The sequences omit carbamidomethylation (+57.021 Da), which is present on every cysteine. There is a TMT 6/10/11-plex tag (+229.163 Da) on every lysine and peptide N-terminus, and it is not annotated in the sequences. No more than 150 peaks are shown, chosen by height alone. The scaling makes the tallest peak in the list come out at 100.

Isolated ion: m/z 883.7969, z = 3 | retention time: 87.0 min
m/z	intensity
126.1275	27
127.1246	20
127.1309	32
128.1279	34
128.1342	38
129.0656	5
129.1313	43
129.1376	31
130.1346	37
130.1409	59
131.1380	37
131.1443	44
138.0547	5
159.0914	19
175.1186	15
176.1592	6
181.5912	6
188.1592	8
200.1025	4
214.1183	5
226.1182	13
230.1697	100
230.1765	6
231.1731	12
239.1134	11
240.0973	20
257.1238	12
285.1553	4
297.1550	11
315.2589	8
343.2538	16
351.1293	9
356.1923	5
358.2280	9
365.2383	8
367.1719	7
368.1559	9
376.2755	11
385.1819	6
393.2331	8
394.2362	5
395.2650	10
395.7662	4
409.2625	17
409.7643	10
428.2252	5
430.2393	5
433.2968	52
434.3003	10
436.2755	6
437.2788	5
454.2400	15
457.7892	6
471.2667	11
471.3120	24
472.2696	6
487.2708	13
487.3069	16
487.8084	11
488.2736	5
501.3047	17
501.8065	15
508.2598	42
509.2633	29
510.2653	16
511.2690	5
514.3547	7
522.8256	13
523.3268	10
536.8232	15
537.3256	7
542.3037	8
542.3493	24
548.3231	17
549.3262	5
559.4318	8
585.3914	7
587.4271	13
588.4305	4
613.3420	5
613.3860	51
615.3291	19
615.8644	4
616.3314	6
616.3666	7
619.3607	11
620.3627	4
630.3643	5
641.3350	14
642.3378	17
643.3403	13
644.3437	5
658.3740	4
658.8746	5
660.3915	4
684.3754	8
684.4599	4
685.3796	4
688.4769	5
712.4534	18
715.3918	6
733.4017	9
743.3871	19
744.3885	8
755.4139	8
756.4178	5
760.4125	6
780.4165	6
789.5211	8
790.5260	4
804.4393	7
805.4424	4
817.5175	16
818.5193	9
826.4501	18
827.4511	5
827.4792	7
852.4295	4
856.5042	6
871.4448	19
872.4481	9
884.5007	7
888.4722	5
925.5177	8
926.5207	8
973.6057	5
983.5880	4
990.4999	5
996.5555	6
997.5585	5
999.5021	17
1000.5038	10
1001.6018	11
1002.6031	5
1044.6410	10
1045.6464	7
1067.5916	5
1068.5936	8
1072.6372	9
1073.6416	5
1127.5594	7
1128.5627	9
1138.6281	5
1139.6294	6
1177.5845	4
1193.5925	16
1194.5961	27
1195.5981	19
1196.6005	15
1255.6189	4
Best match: QEQQQQQQQQAAAVAAAAAPQAR
Confidence: 99%
Formula: C106[13C]4H182N37[15N]O38 | Precursor error: +4.0 ppm | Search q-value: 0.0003 | Neutral mass: 2648.369 Da
Ions assigned: 126.1275 (reporter ion), 127.1246 (reporter ion), 127.1309 (reporter ion), 128.1279 (reporter ion), 128.1342 (reporter ion), 129.1313 (reporter ion), 129.1376 (reporter ion), 130.1346 (reporter ion), 130.1409 (reporter ion), 131.1380 (reporter ion), 131.1443 (reporter ion), 175.1186 (y1+), 230.1697 (intact tag), 231.1731 (intact tag isotope), 358.2280 (b1+), 454.2400 (y4-NH3+), 471.2667 (y4+), 472.2696 (y4+ isotope), 487.2708 (b2+), 488.2736 (b2+ isotope), 542.3037 (y5+), 613.3420 (y6+), 615.3291 (b3+), 616.3314 (b3+ isotope), 684.3754 (y7+), 685.3796 (y7+ isotope), 715.3918 (a4+), 743.3871 (b4+), 744.3885 (b4+ isotope), 755.4139 (y8+), 756.4178 (y8+ isotope), 826.4501 (y9+), 827.4511 (y9+ isotope), 871.4448 (b5+), 872.4481 (b5+ isotope), 925.5177 (y10+), 926.5207 (y10+ isotope), 996.5555 (y11+), 997.5585 (y11+ isotope), 999.5021 (b6+), 1000.5038 (b6+ isotope), 1067.5916 (y12+), 1127.5594 (b7+), 1128.5627 (b7+ isotope), 1138.6281 (y13+), 1139.6294 (y13+ isotope), 1255.6189 (b8+)

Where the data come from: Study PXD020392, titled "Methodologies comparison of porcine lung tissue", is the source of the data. The sample material stems from Sus scrofa domesticus. Sample details: material: lung tissue; tmt mix: control and hydrogen sulfide inhalation lung samples; fraction: fraction 4. The digesting enzyme was trypsin. Fragmentation by HCD; spectra measured on Orbitrap Fusion Lumos.